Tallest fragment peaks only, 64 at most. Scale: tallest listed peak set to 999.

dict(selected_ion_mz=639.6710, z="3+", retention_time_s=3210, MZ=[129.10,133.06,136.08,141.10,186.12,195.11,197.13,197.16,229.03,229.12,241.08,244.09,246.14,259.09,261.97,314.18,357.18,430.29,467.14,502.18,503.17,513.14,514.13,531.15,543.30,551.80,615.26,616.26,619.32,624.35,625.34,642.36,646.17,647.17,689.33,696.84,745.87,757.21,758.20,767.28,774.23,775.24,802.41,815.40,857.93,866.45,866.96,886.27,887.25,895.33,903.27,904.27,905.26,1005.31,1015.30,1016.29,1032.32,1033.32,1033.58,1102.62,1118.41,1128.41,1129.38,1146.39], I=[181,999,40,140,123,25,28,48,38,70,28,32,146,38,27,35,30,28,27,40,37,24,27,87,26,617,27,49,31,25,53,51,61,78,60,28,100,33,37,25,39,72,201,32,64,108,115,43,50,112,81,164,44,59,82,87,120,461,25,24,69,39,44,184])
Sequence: K(cam)QLIC(cam)DPSYIPDRVR
Est. probability: 80%
Next best: (cam)-KQLIC(cam)DPSYIPDRVR (prob. 10%)
Neutral mass: 1915.991 Da
Fragment assignments for the leading candidate:
ion	m/z
imm. Y	136.08
b2	314.18
y3	430.29
y9 2+	551.80
y5-H2O	624.35
y5-NH3	625.34
y5	642.36
y11 2+	689.33
y12 2+	745.87
y13 2+	802.41
b6	815.40
y14-NH3 2+	857.93
y14 2+	866.45

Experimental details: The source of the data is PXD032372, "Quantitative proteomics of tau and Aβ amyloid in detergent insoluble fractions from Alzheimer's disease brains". Material from Homo sapiens was analysed. Sample conditions: material: frontal cortex; clinical group: Alzheimer's disease. Proteolytic enzyme: Lys-N. Acquired on Orbitrap Eclipse with HCD.